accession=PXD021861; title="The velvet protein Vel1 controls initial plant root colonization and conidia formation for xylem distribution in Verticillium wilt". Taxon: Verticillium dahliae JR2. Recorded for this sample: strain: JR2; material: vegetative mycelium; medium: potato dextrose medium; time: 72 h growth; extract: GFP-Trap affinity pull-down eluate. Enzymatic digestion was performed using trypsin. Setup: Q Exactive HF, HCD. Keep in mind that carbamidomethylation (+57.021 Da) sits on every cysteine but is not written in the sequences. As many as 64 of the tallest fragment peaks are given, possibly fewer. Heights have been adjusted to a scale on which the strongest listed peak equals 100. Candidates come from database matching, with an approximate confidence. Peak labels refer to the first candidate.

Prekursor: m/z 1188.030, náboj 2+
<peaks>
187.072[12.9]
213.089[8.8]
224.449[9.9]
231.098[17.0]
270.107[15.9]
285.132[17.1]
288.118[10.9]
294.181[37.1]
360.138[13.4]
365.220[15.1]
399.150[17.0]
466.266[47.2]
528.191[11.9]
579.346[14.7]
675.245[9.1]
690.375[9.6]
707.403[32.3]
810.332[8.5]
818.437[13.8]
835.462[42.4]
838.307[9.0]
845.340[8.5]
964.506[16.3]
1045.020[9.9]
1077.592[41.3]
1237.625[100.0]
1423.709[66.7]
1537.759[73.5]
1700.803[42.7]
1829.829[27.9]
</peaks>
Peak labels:
  187.072 b2+
  213.089 internal-ET-H2O
  231.098 internal-ET
  270.107 b3-H2O+
  288.118 b3+
  294.181 y2+
  360.138 internal-ETE
  365.220 y3+
  399.150 b4-H2O+
  466.266 y4+
  528.191 b5-H2O+
  579.346 y5+
  675.245 b6+
  690.375 y6-NH3+
  707.403 y6+
  818.437 y7-NH3+
  835.462 y7+
  838.307 b7+
  964.506 y8+
  1077.592 y9+
  1237.625 y10+
  1423.709 y11+
  1537.759 y12+
  1700.803 y13+
  1829.829 y14+
Sequence: GETEEEYNWCLEQQLTAFK (prob. 99%)
Theoretical neutral mass: 2374.0423 Da | Bond coverage: 15 of 18 | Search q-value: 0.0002 | Protein: Adenosylhomocysteinase (BJF96_g5168, A0A2J8F7L7) | Protein positions: 105-123 | Precursor neutral mass: 2374.045 Da